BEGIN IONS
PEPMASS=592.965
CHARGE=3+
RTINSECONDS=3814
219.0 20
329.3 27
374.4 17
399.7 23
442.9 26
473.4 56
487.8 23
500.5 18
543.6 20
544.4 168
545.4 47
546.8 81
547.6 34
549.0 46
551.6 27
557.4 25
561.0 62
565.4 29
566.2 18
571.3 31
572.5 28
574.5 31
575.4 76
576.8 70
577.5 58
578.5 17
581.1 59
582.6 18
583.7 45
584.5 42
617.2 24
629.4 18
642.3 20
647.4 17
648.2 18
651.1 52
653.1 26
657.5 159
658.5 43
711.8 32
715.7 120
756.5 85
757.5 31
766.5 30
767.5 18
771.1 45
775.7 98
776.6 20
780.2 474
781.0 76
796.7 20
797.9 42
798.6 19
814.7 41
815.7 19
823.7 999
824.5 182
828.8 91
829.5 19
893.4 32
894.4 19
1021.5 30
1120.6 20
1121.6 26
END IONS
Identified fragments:
473.4 → y4
544.4 → y5 +A
657.5 → y6 +L
329.3 → y6 2+
756.5 → y7 +V
442.9 → y8 2+ +K
651.1 → y11 2+ +DWD
715.7 → y12 2+ +E
780.2 → y13 2+ +E
823.7 → y14 2+ +S
893.4 → b7
1021.5 → b8 +K
1120.6 → b9 +V
561.0 → b9 2+
653.1 → b11 2+ +LA
545.4 → y5 iso1
658.5 → y6 iso1
757.5 → y7 iso1
894.4 → b7 iso1
Putative IDs: {"MSEEDWDKVLAVNLK": "99%"}
PTMs: none; Chemical formula: C78H125N19O26S; Calculated monoisotopic mass: 1775.8764 Da; Explained intensity: 59%; Backbone bonds with an ion: 9 of 14; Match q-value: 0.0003; Observed mass: 1775.873 Da; Residues whose order the peaks leave open: D5-D7, V12-K15

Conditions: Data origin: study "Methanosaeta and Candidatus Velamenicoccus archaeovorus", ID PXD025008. Sample details: run type: fraction series; organism: Methanosaeta and Candidatus Velamenicoccus archaeovorus (enrichment culture); material: cells; medium: methanogenic medium with limonene as carbon source; extract: 10 000 S pellet (10kS cells); fraction: gel slice 10. Digestion protease: trypsin. Instrument: LTQ Orbitrap Velos; fragmentation: CID. Low-resolution MS/MS; allow 0.5 m/z on fragment masses.